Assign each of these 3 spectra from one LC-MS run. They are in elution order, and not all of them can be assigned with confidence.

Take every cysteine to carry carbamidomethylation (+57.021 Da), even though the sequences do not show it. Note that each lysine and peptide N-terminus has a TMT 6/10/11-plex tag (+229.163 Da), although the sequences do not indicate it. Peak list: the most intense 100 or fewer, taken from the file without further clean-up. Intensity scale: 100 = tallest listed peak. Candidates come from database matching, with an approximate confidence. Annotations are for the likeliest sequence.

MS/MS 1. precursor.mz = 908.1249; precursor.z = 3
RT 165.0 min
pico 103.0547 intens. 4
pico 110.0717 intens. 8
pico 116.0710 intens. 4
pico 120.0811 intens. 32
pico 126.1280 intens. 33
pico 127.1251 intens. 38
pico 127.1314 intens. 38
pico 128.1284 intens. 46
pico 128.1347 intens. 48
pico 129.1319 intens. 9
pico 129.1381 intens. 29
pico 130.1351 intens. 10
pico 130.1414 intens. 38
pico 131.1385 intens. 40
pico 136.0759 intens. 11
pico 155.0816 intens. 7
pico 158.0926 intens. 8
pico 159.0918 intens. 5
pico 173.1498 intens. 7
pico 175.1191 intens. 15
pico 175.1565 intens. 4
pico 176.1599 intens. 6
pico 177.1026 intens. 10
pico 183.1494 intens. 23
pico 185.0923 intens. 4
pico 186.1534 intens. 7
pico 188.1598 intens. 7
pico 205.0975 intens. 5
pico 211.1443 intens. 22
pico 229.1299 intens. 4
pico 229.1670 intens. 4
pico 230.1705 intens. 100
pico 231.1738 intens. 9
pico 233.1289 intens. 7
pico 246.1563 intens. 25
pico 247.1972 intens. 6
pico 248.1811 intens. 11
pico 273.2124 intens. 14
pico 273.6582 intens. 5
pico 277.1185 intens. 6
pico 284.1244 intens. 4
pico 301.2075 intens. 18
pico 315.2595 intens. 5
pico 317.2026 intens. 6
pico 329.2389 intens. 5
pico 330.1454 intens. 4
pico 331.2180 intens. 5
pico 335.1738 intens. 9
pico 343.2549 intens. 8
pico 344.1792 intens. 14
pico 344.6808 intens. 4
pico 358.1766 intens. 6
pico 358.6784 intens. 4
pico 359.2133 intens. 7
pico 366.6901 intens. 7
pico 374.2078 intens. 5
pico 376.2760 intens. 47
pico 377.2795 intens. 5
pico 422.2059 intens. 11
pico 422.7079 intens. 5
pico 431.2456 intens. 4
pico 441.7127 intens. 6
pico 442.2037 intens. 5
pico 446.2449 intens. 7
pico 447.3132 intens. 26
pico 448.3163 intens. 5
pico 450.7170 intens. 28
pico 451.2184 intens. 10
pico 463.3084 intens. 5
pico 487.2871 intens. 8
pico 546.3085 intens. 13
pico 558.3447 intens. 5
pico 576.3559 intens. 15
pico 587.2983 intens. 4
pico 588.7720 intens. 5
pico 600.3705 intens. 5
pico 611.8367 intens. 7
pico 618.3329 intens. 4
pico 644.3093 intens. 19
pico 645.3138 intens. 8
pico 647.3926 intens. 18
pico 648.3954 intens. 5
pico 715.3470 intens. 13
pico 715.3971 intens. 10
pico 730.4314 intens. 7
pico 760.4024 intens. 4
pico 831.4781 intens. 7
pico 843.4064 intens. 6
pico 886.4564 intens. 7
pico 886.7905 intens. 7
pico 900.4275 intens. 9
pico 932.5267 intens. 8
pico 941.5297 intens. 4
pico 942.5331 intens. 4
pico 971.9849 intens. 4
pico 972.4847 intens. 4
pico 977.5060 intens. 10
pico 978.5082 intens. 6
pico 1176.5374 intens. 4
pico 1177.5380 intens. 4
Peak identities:
175.12: y1 +R
246.16: y2 +A
977.51: y9
301.21: b1 +A
487.29: b2 +W
600.37: b3 +I
715.40: b4 +D
158.09: y1-NH3
229.13: y2-NH3
358.18: y3-NH3
273.21: a1
886.46: p-CH4SO³⁺
136.08: imm. Y
159.09: imm. W
230.17: intact tag
126.13: reporter ion
127.13: reporter ion
127.13: reporter ion
128.13: reporter ion
128.13: reporter ion
129.13: reporter ion
129.14: reporter ion
130.14: reporter ion
130.14: reporter ion
131.14: reporter ion
231.17: intact tag+i
886.79: p-CH4SO³⁺+i
978.51: y9+i
Putative peptide: AWIDENRPGESM[Oxidation]IPYSAALEAR isolated at M+1 (fair, 80%); alternatively AWIDENRP[Oxidation]GESMIPYSAALEAR isolated at M+1 (speculative, 5%); alternatively other (speculative, 15%)

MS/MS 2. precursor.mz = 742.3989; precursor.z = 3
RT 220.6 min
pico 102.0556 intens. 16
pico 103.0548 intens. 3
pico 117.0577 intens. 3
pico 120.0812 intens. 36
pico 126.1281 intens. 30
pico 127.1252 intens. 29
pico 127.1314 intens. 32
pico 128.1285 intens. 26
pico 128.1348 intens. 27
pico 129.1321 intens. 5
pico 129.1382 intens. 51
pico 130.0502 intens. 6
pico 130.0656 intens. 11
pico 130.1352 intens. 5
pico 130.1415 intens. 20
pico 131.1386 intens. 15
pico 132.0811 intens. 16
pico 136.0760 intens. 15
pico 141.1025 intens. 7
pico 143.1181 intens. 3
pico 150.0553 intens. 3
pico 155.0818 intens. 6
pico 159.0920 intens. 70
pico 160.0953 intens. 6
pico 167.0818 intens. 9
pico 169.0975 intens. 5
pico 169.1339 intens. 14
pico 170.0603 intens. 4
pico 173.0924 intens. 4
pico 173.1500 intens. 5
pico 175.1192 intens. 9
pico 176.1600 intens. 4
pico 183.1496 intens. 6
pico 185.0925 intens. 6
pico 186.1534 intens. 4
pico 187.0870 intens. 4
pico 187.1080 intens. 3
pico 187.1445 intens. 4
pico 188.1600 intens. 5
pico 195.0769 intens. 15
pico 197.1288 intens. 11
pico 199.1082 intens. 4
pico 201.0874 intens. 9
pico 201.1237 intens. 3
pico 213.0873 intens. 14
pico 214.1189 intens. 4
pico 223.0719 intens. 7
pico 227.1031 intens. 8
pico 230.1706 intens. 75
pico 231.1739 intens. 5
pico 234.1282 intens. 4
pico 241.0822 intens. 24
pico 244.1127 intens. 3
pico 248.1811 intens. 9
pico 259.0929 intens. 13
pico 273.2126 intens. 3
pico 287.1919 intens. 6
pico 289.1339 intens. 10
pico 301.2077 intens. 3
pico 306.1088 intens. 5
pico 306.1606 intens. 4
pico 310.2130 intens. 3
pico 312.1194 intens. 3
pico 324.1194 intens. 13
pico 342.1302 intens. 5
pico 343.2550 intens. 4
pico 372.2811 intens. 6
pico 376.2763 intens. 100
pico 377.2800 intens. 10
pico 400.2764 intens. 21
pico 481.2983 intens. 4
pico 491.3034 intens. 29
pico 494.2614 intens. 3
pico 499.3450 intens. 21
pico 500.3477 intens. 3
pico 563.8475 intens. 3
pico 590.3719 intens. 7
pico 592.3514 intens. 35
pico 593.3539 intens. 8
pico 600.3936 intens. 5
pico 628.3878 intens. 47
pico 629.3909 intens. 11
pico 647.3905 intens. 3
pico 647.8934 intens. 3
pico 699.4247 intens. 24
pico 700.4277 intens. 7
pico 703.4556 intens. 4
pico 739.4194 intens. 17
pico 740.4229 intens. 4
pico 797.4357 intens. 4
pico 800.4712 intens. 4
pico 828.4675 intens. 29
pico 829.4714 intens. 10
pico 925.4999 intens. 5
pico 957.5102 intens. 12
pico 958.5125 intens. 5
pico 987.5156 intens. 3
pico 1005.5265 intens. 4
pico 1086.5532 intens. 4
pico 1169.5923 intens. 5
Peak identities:
376.28: y1 +K
491.30: y2 +D
592.35: y3 +T
739.42: y4 +F
925.50: y5 +W
287.19: b1 +G
400.28: b2 +L
499.35: b3 +V
628.39: b4 +E
699.42: b5 +A
828.47: b6 +E
957.51: b7 +E
1086.55: b8 +E
1169.59: b9-H2O
372.28: a2
600.39: a4
800.47: a6
173.09: internal EA-CO
201.09: internal EA
241.08: internal EE-H2O
259.09: internal EE
102.06: imm. E
120.08: imm. F
159.09: imm. W
230.17: intact tag
126.13: reporter ion
127.13: reporter ion
127.13: reporter ion
128.13: reporter ion
128.13: reporter ion
129.13: reporter ion
129.14: reporter ion
130.14: reporter ion
130.14: reporter ion
131.14: reporter ion
160.10: imm. W+i
231.17: intact tag+i
377.28: y1+i
500.35: b3+i
593.35: y3+i
629.39: b4+i
700.43: b5+i
740.42: y4+i
829.47: b6+i
958.51: b7+i
Putative peptide: GLVEAEEETLWFTDK (firm, 99%)
Modified residues: only the fixed ones
Bond coverage: 13 of 14

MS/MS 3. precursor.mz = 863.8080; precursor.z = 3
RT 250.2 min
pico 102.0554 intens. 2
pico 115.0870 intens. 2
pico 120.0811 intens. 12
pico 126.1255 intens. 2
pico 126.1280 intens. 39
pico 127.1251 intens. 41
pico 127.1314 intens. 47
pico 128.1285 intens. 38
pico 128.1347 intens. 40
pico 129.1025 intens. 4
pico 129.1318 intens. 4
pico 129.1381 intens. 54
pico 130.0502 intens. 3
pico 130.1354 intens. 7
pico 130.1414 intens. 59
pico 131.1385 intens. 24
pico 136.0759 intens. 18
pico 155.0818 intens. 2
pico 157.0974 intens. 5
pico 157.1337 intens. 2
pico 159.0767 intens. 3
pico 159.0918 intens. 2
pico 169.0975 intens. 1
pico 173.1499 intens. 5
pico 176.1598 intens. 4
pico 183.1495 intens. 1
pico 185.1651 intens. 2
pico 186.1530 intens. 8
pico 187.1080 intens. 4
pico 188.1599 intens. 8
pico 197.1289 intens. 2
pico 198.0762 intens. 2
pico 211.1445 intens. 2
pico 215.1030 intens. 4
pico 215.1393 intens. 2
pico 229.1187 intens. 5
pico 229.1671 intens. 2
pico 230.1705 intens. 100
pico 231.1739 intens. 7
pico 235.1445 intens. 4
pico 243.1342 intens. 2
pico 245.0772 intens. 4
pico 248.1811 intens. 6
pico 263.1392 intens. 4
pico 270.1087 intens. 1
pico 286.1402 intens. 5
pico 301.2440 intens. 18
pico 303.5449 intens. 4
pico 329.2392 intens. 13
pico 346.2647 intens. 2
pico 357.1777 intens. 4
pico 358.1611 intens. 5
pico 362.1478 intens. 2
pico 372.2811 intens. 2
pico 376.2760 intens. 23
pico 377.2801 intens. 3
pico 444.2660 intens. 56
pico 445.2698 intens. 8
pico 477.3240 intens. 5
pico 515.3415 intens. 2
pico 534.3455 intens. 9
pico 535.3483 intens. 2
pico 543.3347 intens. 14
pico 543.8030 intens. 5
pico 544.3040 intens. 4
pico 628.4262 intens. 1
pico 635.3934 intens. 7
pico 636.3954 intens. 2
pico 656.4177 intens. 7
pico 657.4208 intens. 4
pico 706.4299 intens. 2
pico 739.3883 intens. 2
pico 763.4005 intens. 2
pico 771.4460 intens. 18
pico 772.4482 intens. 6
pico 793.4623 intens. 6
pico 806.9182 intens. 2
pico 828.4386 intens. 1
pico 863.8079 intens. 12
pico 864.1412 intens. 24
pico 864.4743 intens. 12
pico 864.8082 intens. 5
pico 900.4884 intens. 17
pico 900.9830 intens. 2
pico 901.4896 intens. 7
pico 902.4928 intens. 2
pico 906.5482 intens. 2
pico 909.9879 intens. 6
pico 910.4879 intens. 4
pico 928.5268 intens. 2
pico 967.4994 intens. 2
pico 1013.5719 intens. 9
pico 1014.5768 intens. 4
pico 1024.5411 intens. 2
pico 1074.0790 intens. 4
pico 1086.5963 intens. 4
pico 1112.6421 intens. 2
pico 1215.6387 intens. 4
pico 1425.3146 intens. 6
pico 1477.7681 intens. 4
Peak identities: no assignments
Putative peptide: unknown

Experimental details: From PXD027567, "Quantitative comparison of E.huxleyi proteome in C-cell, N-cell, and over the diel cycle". organism=Emiliania huxleyi. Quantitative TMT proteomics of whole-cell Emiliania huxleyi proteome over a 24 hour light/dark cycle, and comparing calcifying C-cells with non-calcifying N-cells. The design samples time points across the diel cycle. Proteins were cut into peptides with trypsin. Instrument: Q Exactive HF; fragmentation: HCD.